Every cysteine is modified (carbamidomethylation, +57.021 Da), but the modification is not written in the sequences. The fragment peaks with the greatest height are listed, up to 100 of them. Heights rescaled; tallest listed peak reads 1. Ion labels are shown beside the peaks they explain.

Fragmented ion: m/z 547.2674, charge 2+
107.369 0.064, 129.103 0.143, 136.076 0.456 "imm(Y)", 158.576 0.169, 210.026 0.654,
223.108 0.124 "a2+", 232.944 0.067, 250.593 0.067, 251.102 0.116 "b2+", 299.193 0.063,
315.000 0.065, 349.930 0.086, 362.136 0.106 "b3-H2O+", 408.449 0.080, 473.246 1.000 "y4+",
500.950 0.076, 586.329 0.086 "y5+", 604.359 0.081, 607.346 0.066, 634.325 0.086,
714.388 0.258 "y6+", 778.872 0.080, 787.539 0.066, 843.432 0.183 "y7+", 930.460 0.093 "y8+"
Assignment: YSEQIPNSR (confidence 99%)
Error: +0.2 ppm
Backbone bonds with an ion: 5 of 8
Measured neutral mass: 1092.520 Da

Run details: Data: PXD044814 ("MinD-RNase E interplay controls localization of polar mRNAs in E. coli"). Species sampled: Escherichia coli. Sample conditions: strain: chi1488 (minicell-producing); material: minicells (cell poles); extract: anti-GFP pull-down of MS2-GFP-bound RNA, on-bead tryptic digest. Proteolysis was carried out with trypsin. Acquisition instrument: Q Exactive Plus. Peaks come from MaxQuant's processed lists, in which most multiply charged fragments are given as 1+.